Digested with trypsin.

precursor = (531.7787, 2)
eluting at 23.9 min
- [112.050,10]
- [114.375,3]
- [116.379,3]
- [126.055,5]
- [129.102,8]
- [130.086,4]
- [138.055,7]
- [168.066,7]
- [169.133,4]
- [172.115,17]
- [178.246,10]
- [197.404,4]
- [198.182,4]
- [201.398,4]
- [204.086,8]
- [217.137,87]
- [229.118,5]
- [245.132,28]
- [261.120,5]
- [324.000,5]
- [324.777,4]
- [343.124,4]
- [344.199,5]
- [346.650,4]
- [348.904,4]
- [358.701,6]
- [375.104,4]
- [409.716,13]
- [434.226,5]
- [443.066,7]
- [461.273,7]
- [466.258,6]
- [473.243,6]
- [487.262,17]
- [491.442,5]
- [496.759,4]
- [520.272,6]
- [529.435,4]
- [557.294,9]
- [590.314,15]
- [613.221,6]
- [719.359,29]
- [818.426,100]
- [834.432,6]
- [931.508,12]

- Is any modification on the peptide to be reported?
  No modifications to list.

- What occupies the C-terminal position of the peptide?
  Lysine (K).

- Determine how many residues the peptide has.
  The peptide is 9 residues long.

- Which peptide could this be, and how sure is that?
  MIVEEKADK
Match confidence: high

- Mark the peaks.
  461.27 = y4+; 590.31 = y5+; 719.36 = y6+; 818.43 = y7+; 409.72 = y7++; 931.51 = y8+; 466.26 = y8++; 245.13 = b2+; 344.20 = b3+; 473.24 = b4+; 129.10 = y1-H2O+; 130.09 = y1-NH3+; 217.14 = a2+; 229.12 = internal-VE

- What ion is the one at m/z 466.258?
  mz=466.258; ion=y8++; description=the last 8 residues (IVEEKADK), charge 2+

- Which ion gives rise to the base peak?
  m/z 818.426 = y7+; the last 7 residues (VEEKADK), charge 1+.